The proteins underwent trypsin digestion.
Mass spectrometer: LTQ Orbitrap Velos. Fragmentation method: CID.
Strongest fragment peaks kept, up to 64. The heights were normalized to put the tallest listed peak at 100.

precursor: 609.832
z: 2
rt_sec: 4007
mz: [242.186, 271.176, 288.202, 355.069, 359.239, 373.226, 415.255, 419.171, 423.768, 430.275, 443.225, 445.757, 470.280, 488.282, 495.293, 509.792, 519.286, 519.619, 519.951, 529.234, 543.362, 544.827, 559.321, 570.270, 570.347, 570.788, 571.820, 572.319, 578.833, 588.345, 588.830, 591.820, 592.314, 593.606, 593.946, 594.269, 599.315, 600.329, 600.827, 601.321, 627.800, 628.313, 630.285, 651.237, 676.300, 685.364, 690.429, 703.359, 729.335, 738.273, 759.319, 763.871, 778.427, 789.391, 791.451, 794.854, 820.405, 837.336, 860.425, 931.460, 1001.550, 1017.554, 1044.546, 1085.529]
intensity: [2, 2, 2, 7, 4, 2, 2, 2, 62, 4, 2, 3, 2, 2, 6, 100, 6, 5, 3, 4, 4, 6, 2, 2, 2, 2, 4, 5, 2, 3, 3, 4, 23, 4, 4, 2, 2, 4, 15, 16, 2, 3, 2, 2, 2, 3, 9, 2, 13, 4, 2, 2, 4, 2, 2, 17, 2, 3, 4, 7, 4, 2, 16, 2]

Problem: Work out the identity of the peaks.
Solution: 288.202: y2 +LR, 359.239: y3 +A, 430.275: y4 +A, 543.362: y5 +L, 690.429: y6 +F, 423.768: y7(2+) +R, 509.792: y9(2+) +GD, 529.234: b5, 676.300: b6 +F, 789.391: b7 +L, 860.425: b8 +A, 931.460: b9 +A, 1044.546: b10 +L, 271.176: y2-17, 415.255: y7-17(2+), 1001.550: y9-17, 600.827: p-18(2+), 601.321: p-17(2+)

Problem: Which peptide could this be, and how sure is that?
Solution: AQ(deam)GDRFLAALR, firm

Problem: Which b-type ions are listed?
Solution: b5, b6, b7, b8, b9 and b10.

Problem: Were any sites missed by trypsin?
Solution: Yes: after R5 (1 in all).